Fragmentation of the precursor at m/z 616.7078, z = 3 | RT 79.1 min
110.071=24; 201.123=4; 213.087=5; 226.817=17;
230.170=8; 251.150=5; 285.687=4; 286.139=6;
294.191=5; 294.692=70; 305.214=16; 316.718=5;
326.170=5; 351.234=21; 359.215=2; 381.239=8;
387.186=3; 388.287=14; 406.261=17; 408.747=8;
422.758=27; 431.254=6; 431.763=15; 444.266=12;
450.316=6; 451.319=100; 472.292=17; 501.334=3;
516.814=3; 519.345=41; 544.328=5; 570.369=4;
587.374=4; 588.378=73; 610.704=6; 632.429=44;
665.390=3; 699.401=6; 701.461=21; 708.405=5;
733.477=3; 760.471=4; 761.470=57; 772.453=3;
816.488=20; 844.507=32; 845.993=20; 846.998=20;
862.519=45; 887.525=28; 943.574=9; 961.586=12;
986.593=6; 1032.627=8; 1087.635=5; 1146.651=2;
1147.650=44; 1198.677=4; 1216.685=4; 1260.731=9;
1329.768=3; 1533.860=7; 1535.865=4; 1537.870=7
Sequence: (tmtpro)-TILETVADLHK(tmtpro) [99%]
Mods: a TMTpro tag on the N-terminus and a TMTpro tag on K11 | Chemical formula: C71[13C]14H144N16[15N]4O24 | Matched intensity: 78% | Bonds covered: 10 of 10 | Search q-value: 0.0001 | Observed mass: 1847.102 Da | Order taken from the database: none
Identified fragments:
110.07 → imm. H
201.12 → internal TV
251.15 → internal LH
286.14 → internal VAD
294.69 → y2++
305.21 → cleaved tag
351.23 → y3++
387.19 → internal TVAD
406.26 → b1
408.75 → y4++
444.27 → y5++
451.32 → y1
501.33 → b2-H2O
519.35 → b2
544.33 → y7++
570.37 → y2-H2O
588.38 → y2
610.70 → p-H2O+++
632.43 → b3
665.39 → y9++
699.40 → b10++
701.46 → y3
733.48 → a4
761.47 → b4
816.49 → y4
844.51 → b5-H2O
862.52 → b5
887.53 → y5
943.57 → b6-H2O
961.59 → b6
986.59 → y6
1032.63 → b7
1087.64 → y7
1147.65 → b8
1198.68 → y8-H2O
1216.69 → y8
1260.73 → b9
1329.77 → y9

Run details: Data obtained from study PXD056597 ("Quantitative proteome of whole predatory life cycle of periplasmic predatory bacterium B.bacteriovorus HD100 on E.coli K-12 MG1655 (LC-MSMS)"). The sample analysed here came from Bdellovibrio bacteriovorus HD100. Sample details: strain: HD100 and K-12 MG1655; material: cell pellet; genotype: wild type; medium: Ca/HEPES buffer. Cleavage enzyme: trypsin. Data were collected on Orbitrap Fusion Lumos.